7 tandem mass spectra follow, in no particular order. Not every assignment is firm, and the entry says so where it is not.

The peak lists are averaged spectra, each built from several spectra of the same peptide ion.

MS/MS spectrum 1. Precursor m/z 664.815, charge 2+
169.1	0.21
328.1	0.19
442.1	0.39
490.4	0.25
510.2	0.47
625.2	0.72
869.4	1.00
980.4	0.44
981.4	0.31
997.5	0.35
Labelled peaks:
  510.2 y(4)
  625.2 y(5) +D
  869.4 y(7) +MI
  997.5 y(8) +Q
  980.4 y(8)-NH3
  490.4 y(8)-H2O^2
  442.1 b(4)-H2O
  981.4 y(8)-NH3 isotope
Assignment: EAMQMIDVYTK (0.90)
Mods: none
Molecular formula: C57H93N13O19S2

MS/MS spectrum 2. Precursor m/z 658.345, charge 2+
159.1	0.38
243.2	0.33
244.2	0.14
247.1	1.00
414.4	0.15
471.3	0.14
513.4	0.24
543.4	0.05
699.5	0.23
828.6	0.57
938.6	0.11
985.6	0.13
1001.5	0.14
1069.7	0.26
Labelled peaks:
  414.4 y(7)^2
  1069.7 y(9) +LE
  247.1 b(2) +DM
  1001.5 b(8)
  938.6 y(8)-H2O
  471.3 y(4) or b(4)-H2O
  159.1 imm. W
Assignment: DMLEWIGRPAK (0.90)
Mods: none
Molecular formula: C59H94N16O16S

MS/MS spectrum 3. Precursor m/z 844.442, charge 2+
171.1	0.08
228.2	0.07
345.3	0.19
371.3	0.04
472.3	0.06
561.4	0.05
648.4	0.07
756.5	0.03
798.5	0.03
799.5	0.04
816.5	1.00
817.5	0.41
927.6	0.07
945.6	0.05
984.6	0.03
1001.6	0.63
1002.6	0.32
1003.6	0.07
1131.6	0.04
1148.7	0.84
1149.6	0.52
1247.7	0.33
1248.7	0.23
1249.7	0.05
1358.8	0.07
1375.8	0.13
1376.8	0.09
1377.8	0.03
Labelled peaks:
  345.3 y(3) +VAR
  561.4 y(5) +TD
  648.4 y(6) +S
  816.5 y(8) +PA
  1001.6 y(10) +GQ
  1148.7 y(11) +F
  1247.7 y(12) +V
  1375.8 y(13) +Q
  228.2 y(2)-H2O
  798.5 y(8)-H2O
  799.5 y(8)-NH3
  927.6 y(9)-NH3
  984.6 y(10)-NH3
  1131.6 y(11)-NH3
  1358.8 y(13)-NH3
  817.5 y(8) isotope
  1002.6 y(10) isotope
  1149.6 y(11) isotope
  1248.7 y(12) isotope
  1376.8 y(13) isotope
Assignment: AAGLQVFGQPASTDVAR (0.99)
Mods: none
Molecular formula: C73H118N22O24

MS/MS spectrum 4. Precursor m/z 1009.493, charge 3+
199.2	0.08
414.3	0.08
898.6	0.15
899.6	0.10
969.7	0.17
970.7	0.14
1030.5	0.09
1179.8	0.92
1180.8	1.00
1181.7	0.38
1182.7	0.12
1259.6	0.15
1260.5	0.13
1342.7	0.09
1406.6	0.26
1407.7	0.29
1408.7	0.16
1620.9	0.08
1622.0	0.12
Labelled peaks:
  898.6 y(7)
  969.7 y(8) +A
  1179.8 y(10) +PL
  1620.9 y(15)
  1030.5 b(9)
  1259.6 b(11) +ND
  1406.6 b(12) +M(+15.99)
  899.6 y(7) isotope
  1260.5 b(11) isotope
Assignment: AVYHMPTTENDM(+15.99)PSGSIPLALQSLFYK (0.55); else AVYHM(+15.99)PTTENDMPSGSIPLALQSLFYK (0.05)
The fragments leave the site open.

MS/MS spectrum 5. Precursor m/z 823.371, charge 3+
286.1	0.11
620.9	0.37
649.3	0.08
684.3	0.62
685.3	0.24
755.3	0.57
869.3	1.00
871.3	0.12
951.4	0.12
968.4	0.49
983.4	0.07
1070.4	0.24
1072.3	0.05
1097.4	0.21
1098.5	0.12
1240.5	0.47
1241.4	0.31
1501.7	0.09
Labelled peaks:
  684.3 y(6)
  755.3 y(7) +A
  869.3 y(8) +N
  968.4 y(9) +V
  1097.4 y(10) +E
  1070.4 y(20)^2
  1240.5 b(13)
  620.9 b(13)^2
  951.4 y(9)-NH3
  685.3 y(6) isotope
  1098.5 y(10) isotope
  1241.4 b(13) isotope
Assignment: AVSATGHDSELGDMEVNASSTAYR (0.90)
Mods: none
Molecular formula: C100H158N30O41S

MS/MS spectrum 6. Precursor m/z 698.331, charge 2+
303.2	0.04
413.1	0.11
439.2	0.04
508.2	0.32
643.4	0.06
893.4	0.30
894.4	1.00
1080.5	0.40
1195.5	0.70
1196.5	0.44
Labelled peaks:
  508.2 y(4)
  894.4 y(7) +VWT
  1080.5 y(9) +GE
  1195.5 y(10) +D
  1196.5 y(10) isotope
Assignment: AEDGEVWTFSVR (0.90)
Mods: none
Molecular formula: C62H90N16O21

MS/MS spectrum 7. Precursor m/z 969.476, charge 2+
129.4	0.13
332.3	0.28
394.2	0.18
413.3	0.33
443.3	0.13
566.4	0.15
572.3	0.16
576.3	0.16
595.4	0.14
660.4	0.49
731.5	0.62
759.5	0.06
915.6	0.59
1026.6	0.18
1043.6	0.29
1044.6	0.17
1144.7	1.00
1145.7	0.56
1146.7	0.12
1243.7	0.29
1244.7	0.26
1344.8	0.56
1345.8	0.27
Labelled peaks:
  332.3 y(3) +ANK
  660.4 y(6) +AQE
  731.5 y(7) +A
  915.6 y(9) +AI
  1043.6 y(10) +Q
  1144.7 y(11) +T
  1243.7 y(12) +V
  1344.8 y(13) +T
  443.3 y(4)-H2O
  572.3 y(5)-NH3
  1026.6 y(10)-NH3
  413.3 b(4)-H2O
  576.3 b(5)-H2O
  566.4 a(5)
  1044.6 y(10) isotope
  1145.7 y(11) isotope
  1244.7 y(12) isotope
  1345.8 y(13) isotope
Assignment: AETEYTVTQAIAAQEANK (0.90)
Mods: none
Molecular formula: C82H132N22O32

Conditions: Sample: Zea mays. Ions fragmented via HCD. Fragment masses are of low resolution, good to about 0.5 m/z.